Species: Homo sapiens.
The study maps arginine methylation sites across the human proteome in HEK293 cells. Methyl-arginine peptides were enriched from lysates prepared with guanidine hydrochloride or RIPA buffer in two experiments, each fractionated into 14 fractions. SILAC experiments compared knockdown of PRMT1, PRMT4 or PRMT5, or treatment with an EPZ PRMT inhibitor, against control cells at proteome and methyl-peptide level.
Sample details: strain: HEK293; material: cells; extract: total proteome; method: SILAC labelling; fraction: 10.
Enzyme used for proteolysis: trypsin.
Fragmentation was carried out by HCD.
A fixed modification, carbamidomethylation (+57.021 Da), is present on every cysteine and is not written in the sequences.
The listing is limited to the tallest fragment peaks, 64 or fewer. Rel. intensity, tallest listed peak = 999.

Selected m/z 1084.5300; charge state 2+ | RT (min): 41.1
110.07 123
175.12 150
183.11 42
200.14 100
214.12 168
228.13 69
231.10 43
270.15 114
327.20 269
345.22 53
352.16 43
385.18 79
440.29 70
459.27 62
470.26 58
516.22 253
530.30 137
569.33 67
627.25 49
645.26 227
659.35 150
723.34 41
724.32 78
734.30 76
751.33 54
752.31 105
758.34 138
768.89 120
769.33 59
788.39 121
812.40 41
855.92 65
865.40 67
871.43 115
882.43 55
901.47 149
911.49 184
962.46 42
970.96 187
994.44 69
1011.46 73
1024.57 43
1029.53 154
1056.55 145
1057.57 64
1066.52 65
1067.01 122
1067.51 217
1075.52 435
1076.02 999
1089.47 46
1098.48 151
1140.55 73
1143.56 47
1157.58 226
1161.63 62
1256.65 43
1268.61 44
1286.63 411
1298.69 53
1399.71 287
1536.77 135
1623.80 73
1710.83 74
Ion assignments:
  110.07 imm. H
  175.12 y1
  200.14 a2
  228.13 b2
  231.10 internal-TE
  345.22 y3
  459.27 y4
  530.30 y5
  659.35 y6
  751.33 b7-18
  752.31 b7-17
  768.89 y13(2+)
  788.39 y7
  812.40 y14(2+)
  855.92 y15(2+)
  865.40 b8-17
  882.43 b8
  901.47 y8
  962.46 y17-17(2+)
  970.96 y17(2+)
  994.44 b9-17
  1011.46 b9
  1029.53 y9
  1075.52 parent-18(2+)
  1076.02 parent-17(2+)
  1140.55 y10-17
  1157.58 y10
  1268.61 y11-18
  1286.63 y11
  1399.71 y12
  1536.77 y13
  1623.80 y14
  1710.83 y15
Call: QVTESSHLEQQLEEANAVR - very high, 99%
Elemental formula: C89H146N28O35
Intensity explained: 61%
Bonds covered: 15 of 18
Protein match: Serine/threonine-protein kinase MRCK alpha (CDC42BPA, Q5VT25)
Protein positions: 502-520
Neutral mass: 2167.045 Da
Stretches of unproven order: Q1-V2, T3-E4, A17-V18